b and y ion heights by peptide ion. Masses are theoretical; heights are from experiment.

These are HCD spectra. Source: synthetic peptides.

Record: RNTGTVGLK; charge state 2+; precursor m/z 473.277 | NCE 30
```text
147.113 : 66.02 "y1"
260.197 : 14.00 "y2"
265.638 : 1.00 "b5^2"
315.172 : 5.00 "b6^2"
317.218 : 26.00 "y3"
343.683 : 5.00 "b7^2"
372.199 : 1.00 "b3"
416.287 : 5.00 "y4"
429.220 : 1.00 "b4"
530.268 : 24.00 "b5"
629.337 : 20.00 "b6"
686.358 : 100.00 "b7"
789.446 : 4.00 "y8"
799.442 : 60.99 "b8"
```

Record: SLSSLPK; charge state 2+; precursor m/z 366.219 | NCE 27
```text
147.113 : 15.00 "y1"
201.123 : 23.00 "b2"
244.166 : 85.99 "y2"
288.155 : 2.00 "b3"
322.703 : 2.00 "y6^2"
357.250 : 7.00 "y3"
444.282 : 7.00 "y4"
531.314 : 100.00 "y5"
644.398 : 4.00 "y6"
```

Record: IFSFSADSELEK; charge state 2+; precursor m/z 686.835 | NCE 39
```text
147.113 : 43.99 "y1"
261.160 : 100.00 "b2"
276.155 : 45.00 "y2"
348.192 : 27.00 "b3"
389.239 : 77.00 "y3"
518.282 : 25.00 "y4"
605.314 : 73.00 "y5"
720.341 : 34.01 "y6"
791.378 : 33.01 "y7"
878.410 : 60.01 "y8"
1025.479 : 18.99 "y9"
1112.511 : 50.00 "y10"
1259.579 : 8.00 "y11"
```

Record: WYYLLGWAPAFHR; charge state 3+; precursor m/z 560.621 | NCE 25
```text
175.119 : 3.00 "y1"
312.178 : 4.00 "y2"
314.172 : 70.02 "y5^2"
349.690 : 14.00 "y6^2"
350.150 : 13.00 "b2"
442.730 : 3.00 "y7^2"
459.246 : 7.00 "y3"
471.241 : 11.00 "y8^2"
513.213 : 5.00 "b3"
527.783 : 16.00 "y9^2"
530.283 : 8.00 "y4"
584.325 : 9.00 "y10^2"
626.297 : 3.00 "b4"
627.336 : 100.00 "y5"
665.856 : 42.99 "y11^2"
698.373 : 21.00 "y6"
739.381 : 3.00 "b5"
747.388 : 16.00 "y12^2"
796.403 : 9.00 "b6"
884.453 : 6.00 "y7"
941.474 : 14.00 "y8"
982.482 : 5.00 "b7"
1053.519 : 3.00 "b8"
1054.558 : 7.00 "y9"
```

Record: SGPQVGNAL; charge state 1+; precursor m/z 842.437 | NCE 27
```text
242.114 : 5.00 "b3"
317.182 : 2.00 "y3"
370.172 : 70.02 "b4"
374.203 : 2.00 "y4"
469.241 : 100.00 "b5"
473.272 : 28.00 "y5"
526.262 : 24.00 "b6"
601.330 : 3.00 "y6"
640.305 : 17.00 "b7"
698.383 : 58.98 "y7"
711.342 : 54.00 "b8"
755.405 : 3.00 "y8"
```

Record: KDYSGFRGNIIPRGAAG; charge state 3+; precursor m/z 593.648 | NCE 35
```text
147.076 : 4.00 "y2"
244.129 : 10.00 "b2"
407.193 : 2.00 "b3"
513.244 : 1.00 "b9^2"
528.289 : 24.00 "y6"
541.315 : 1.00 "y11^2"
569.786 : 1.00 "b10^2"
614.849 : 2.00 "y12^2"
626.328 : 2.00 "b11^2"
641.373 : 7.00 "y7"
643.360 : 15.00 "y13^2"
686.876 : 35.01 "y14^2"
754.457 : 3.00 "y8"
768.408 : 79.98 "y15^2"
816.934 : 4.00 "b15^2"
825.921 : 100.00 "y16^2"
868.500 : 2.00 "y9"
925.521 : 6.00 "y10"
```

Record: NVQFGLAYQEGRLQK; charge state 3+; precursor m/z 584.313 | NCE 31
```text
147.113 : 16.66 "y1"
214.119 : 50.00 "b2"
275.171 : 7.14 "y2"
342.177 : 26.20 "b3"
388.255 : 7.14 "y3"
429.743 : 7.14 "y7^2"
489.246 : 4.76 "b4"
511.275 : 26.20 "y8^2"
544.357 : 2.38 "y4"
546.793 : 45.24 "y9^2"
601.378 : 38.09 "y5"
603.336 : 14.28 "y10^2"
631.846 : 78.56 "y11^2"
705.380 : 100.00 "y12^2"
730.421 : 50.00 "y6"
769.410 : 71.44 "y13^2"
818.944 : 4.76 "y14^2"
858.479 : 54.79 "y7"
893.452 : 4.76 "b8"
1021.543 : 69.04 "y8"
1092.580 : 52.39 "y9"
1205.664 : 7.14 "y10"
1262.685 : 23.80 "y11"
```